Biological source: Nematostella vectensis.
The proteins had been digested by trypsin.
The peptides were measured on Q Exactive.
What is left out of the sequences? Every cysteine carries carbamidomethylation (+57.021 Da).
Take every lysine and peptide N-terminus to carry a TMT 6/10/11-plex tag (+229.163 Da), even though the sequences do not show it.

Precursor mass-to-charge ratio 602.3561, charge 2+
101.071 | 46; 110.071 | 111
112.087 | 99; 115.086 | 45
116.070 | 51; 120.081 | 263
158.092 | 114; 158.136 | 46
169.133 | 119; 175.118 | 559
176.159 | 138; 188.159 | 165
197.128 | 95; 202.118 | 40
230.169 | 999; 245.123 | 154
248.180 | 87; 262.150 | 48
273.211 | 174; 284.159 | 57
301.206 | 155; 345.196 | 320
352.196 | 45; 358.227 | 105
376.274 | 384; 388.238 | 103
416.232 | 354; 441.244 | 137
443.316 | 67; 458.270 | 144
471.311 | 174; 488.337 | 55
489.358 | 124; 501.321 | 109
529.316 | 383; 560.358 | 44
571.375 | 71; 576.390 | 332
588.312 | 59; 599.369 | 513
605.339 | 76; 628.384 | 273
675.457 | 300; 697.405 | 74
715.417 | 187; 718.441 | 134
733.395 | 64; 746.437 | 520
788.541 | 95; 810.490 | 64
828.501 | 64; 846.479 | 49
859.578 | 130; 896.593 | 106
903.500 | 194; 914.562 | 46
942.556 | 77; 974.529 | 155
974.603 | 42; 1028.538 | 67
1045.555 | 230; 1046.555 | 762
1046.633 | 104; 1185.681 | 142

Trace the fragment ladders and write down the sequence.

Precursor m/z 602.3561, charge 2+, neutral mass 1202.698 Da.

y series read C-terminus first; origin at water plus a proton (19.018):
y1 175.118: +156.100 = R
y2 262.150: +87.032 = S
y4 458.270: +196.120 = perhaps P + V (order unknown)
y5 605.339: +147.069 = F
y6 733.395: +128.056 = Q
y7 846.479: +113.084 = L/I
y8 903.500: +57.021 = G
MH+ - last y ion: 300.20 = A with the terminal +229.16

The b ladder begins at 1.007 (a proton) and is read from the N-terminus:
b1 301.206: +300.199 = A with the terminal +229.16
b2 358.227: +57.021 = G
b3 471.311: +113.084 = L/I
b4 599.369: +128.058 = Q
b5 746.437: +147.068 = F
b7 942.556: +196.119 = perhaps P + V (order unknown)
From the end of the b ladder to the whole peptide (MH+, less water): 243.14 = perhaps R + S (order unknown)

Result: AGLQF[196.119 Da]SR, incomplete where a mass is shown. I and L are not distinguished.

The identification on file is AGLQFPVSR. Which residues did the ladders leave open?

- PV: calculated 196.121, observed 196.119
Its calculated mass is 1202.697 Da, and the precursor gives 1202.698.

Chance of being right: 99%
What each peak is: tag ion (230.169); y1 (175.118); b5 (746.437); b4 (599.369); F immonium (120.081); y8 (903.500); b3 (471.311); a1 (273.211); b1 (301.206); y2-NH3 (245.123); y4 (458.270); y4-NH3 (441.244); a5 (718.441); y1-NH3 (158.092); b2 (358.227); R-NH3 immonium (112.087); b7 (942.556); y5 (605.339); a4 (571.375); a3 (443.316); y6 (733.395); y5-NH3 (588.312); internal-PVS (284.159); y7 (846.479); y2 (262.150); Q immonium (101.071); a7 (914.562)